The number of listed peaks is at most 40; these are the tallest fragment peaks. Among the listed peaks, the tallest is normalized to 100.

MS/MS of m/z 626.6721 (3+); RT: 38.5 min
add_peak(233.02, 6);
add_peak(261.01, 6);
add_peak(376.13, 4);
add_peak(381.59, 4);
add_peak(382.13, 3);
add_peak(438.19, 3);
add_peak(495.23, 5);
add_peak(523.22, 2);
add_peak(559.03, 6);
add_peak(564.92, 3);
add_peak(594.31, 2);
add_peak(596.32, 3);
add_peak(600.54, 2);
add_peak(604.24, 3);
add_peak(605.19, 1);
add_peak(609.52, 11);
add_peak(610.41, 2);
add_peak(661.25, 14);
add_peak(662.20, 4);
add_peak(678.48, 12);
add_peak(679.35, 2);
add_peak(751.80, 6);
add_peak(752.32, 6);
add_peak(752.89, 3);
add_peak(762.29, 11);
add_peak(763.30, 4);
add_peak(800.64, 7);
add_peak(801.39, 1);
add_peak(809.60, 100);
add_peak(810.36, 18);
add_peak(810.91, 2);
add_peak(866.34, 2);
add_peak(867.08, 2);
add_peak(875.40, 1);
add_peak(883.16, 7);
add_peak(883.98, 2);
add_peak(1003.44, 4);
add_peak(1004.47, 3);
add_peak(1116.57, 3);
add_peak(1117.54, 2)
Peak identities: y9 at 1116.57 | y9²⁺ at 559.03 | y10²⁺ at 609.52 | b5 at 661.25 | b6 at 762.29 | a2 at 233.02 | y13²⁺ or b13²⁺ at 809.60 | b5 13C at 662.20 | b6 13C at 763.30 | y9 13C at 1117.54
Sequence: YPTLWTEQVKSRQNK (55%)

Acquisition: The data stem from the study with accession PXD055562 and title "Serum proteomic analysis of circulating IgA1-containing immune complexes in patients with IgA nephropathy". Sample organism: Homo sapiens. Protease used: trypsin. The instrument used was LTQ Orbitrap Velos. Fragment m/z values are accurate only to about 0.5.